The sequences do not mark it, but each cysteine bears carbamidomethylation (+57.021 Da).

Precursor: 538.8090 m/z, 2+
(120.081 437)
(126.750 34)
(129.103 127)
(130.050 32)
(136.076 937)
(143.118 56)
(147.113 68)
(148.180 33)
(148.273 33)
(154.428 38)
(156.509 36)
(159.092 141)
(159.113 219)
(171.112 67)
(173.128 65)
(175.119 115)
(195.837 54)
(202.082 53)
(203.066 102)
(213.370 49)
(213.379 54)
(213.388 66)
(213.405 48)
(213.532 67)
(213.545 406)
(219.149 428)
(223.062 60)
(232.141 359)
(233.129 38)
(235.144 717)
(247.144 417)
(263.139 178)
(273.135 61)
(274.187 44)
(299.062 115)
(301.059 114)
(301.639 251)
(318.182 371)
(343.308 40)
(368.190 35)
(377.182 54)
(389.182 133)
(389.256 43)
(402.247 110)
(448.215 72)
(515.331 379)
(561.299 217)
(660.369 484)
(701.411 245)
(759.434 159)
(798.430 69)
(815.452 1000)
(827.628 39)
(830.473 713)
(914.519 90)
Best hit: VFAVVLTDGR [50%]; alternatively VFAVVITDGR [50%]
These differ only by I and L, which have the same mass.
Measured neutral mass: 1075.603 Da
What each peak is for the leading candidate:
175.119: y1
232.141: y2
448.215: y4
561.299: y5
660.369: y6
759.434: y7
830.473: y8
247.144: b2
318.182: b3
219.149: a2
120.081: immonium F

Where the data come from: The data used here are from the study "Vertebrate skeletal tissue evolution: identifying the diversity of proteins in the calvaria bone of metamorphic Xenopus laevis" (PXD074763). Source organism: Xenopus laevis. The study characterises the protein composition of calvaria (frontoparietal) bone from metamorphic Xenopus laevis tadpoles, to compare variation between sister proteins produced by gene duplication. Bone matrix proteins were extracted sequentially with guanidine (E1) and then EDTA (E2) and analysed by shotgun proteomics. Recorded for this sample: material: calvaria bone (frontoparietal); time: stage NF60 (metamorphic tadpole). Proteolysis: trypsin. Tandem mass spectra were obtained on Q Exactive HF-X. Charge deconvolution was applied to those fragments whose charge was readable.